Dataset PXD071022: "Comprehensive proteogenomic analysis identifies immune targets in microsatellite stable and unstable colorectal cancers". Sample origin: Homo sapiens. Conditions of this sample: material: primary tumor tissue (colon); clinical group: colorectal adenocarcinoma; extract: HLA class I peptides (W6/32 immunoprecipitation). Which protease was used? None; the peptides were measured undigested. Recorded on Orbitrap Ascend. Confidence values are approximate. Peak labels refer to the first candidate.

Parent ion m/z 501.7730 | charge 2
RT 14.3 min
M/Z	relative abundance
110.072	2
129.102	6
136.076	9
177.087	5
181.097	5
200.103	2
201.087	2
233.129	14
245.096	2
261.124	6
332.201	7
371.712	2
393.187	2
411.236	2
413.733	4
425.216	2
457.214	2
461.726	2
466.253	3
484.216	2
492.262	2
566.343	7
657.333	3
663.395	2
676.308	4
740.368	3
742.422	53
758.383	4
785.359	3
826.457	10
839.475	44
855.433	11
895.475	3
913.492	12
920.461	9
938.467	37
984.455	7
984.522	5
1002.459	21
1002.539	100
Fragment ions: 177.087 is y2 +SA, 742.422 is y7, 371.712 is y7^2+, 839.475 is y8 +P, 261.124 is b2 +YP, 826.457 is b7, 413.733 is b7^2+, 913.492 is b8 +S, 411.236 is y8-H2O^2+, 895.475 is b8-H2O, 233.129 is a2, 1002.539 is parent, 566.343 is internal PRSPK, 663.395 is internal PPRSPK, 136.076 is Imm-Y
Top hit: YPPRSPKSA
Certainty: high
Also possible: none close
Mods: none; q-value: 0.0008; Protein match: Ataxin-2-like protein (ATXN2L, Q8WWM7); Protein positions: 445-453; Taxon: Homo sapiens; Measured neutral mass: 1001.531 Da